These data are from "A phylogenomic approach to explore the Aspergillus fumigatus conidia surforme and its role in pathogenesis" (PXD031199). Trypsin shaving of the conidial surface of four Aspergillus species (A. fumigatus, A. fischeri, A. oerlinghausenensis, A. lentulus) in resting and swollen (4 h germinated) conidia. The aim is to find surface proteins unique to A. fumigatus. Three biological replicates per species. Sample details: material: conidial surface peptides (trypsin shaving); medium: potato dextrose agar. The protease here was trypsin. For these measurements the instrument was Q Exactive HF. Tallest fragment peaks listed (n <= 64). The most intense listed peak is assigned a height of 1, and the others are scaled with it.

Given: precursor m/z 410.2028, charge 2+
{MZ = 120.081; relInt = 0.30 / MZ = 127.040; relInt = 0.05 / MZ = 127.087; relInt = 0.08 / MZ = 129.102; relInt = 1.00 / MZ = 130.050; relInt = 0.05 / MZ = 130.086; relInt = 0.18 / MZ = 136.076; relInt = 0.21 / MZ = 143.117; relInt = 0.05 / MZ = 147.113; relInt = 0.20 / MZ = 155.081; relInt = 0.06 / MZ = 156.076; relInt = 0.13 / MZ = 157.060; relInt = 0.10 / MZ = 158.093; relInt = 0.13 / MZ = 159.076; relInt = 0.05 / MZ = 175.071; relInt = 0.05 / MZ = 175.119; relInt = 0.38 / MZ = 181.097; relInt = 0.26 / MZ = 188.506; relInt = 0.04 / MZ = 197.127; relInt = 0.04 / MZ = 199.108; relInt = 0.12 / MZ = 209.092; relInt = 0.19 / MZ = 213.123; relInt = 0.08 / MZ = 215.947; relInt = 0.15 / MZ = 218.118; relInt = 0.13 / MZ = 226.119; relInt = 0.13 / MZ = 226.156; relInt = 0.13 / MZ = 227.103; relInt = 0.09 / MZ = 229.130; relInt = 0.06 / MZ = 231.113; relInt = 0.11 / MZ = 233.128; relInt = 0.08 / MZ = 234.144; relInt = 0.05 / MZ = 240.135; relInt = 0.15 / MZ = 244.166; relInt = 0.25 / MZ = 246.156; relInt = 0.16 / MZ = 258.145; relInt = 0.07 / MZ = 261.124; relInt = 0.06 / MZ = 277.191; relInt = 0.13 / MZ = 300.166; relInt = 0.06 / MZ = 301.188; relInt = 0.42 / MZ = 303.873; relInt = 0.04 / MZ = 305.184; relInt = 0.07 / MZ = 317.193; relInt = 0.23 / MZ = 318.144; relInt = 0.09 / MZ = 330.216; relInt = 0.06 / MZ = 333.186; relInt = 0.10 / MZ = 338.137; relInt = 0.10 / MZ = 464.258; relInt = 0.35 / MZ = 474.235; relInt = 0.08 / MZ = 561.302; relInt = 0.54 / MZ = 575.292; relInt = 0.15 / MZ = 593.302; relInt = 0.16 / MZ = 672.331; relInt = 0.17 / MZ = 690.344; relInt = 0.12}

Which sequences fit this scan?
EPEFAAR
Probability correct: 0.99
Other possibilities: nothing close

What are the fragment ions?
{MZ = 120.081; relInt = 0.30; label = imm. F / MZ = 127.040; relInt = 0.05; label = unknown / MZ = 127.087; relInt = 0.08; label = unknown / MZ = 129.102; relInt = 1.00; label = unknown / MZ = 130.050; relInt = 0.05; label = unknown / MZ = 130.086; relInt = 0.18; label = unknown / MZ = 136.076; relInt = 0.21; label = unknown / MZ = 143.117; relInt = 0.05; label = unknown / MZ = 147.113; relInt = 0.20; label = unknown / MZ = 155.081; relInt = 0.06; label = unknown / MZ = 156.076; relInt = 0.13; label = unknown / MZ = 157.060; relInt = 0.10; label = unknown / MZ = 158.093; relInt = 0.13; label = y(1)-NH3 / MZ = 159.076; relInt = 0.05; label = unknown / MZ = 175.071; relInt = 0.05; label = unknown / MZ = 175.119; relInt = 0.38; label = y(1) / MZ = 181.097; relInt = 0.26; label = unknown / MZ = 188.506; relInt = 0.04; label = unknown / MZ = 197.127; relInt = 0.04; label = unknown / MZ = 199.108; relInt = 0.12; label = a(2) / MZ = 209.092; relInt = 0.19; label = b(2)-H2O / MZ = 213.123; relInt = 0.08; label = unknown / MZ = 215.947; relInt = 0.15; label = unknown / MZ = 218.118; relInt = 0.13; label = unknown / MZ = 226.119; relInt = 0.13; label = unknown / MZ = 226.156; relInt = 0.13; label = unknown / MZ = 227.103; relInt = 0.09; label = b(2) / MZ = 229.130; relInt = 0.06; label = y(2)-NH3 / MZ = 231.113; relInt = 0.11; label = unknown / MZ = 233.128; relInt = 0.08; label = unknown / MZ = 234.144; relInt = 0.05; label = unknown / MZ = 240.135; relInt = 0.15; label = unknown / MZ = 244.166; relInt = 0.25; label = unknown / MZ = 246.156; relInt = 0.16; label = y(2) / MZ = 258.145; relInt = 0.07; label = unknown / MZ = 261.124; relInt = 0.06; label = unknown / MZ = 277.191; relInt = 0.13; label = unknown / MZ = 300.166; relInt = 0.06; label = y(3)-NH3 / MZ = 301.188; relInt = 0.42; label = unknown / MZ = 303.873; relInt = 0.04; label = unknown / MZ = 305.184; relInt = 0.07; label = unknown / MZ = 317.193; relInt = 0.23; label = y(3) / MZ = 318.144; relInt = 0.09; label = unknown / MZ = 330.216; relInt = 0.06; label = unknown / MZ = 333.186; relInt = 0.10; label = unknown / MZ = 338.137; relInt = 0.10; label = b(3)-H2O / MZ = 464.258; relInt = 0.35; label = y(4) / MZ = 474.235; relInt = 0.08; label = unknown / MZ = 561.302; relInt = 0.54; label = unknown / MZ = 575.292; relInt = 0.15; label = y(5)-H2O / MZ = 593.302; relInt = 0.16; label = y(5) / MZ = 672.331; relInt = 0.17; label = unknown / MZ = 690.344; relInt = 0.12; label = unknown}